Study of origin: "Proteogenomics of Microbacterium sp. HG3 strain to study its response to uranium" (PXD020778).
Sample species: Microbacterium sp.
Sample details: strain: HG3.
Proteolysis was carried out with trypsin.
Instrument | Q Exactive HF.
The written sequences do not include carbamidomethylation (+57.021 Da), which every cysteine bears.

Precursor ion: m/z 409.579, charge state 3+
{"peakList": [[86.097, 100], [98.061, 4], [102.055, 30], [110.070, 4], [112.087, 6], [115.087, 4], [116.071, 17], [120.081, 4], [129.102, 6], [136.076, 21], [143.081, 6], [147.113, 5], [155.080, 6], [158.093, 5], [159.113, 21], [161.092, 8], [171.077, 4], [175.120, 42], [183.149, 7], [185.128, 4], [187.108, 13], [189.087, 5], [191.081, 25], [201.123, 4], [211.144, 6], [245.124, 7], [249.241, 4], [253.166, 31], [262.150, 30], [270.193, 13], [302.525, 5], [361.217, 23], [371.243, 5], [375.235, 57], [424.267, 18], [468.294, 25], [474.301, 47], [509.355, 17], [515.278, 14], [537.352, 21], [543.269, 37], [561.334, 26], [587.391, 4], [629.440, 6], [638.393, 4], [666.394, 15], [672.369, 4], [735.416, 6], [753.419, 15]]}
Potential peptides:
#1 IRPGIESVISR (tentative)
#2 IRPGLESVISR (tentative)
Observed mass: 1225.715 Da
Ion assignments, assuming the first:
imm. L/I 86.097
imm. E 102.055
imm. R-NH3 112.087
int PG 155.080
y1-NH3 158.093
int SV-CO 159.113
y1 175.120
int SV 187.108
int IS 201.123
y2-NH3 245.124
b2-NH3 253.166
y2 262.150
b2 270.193
y3 375.235
b4 424.267
y4 474.301
a5 509.355
b5 537.352
y5 561.334
b6 666.394
y6-H2O 672.369
b7-H2O 735.416
b7 753.419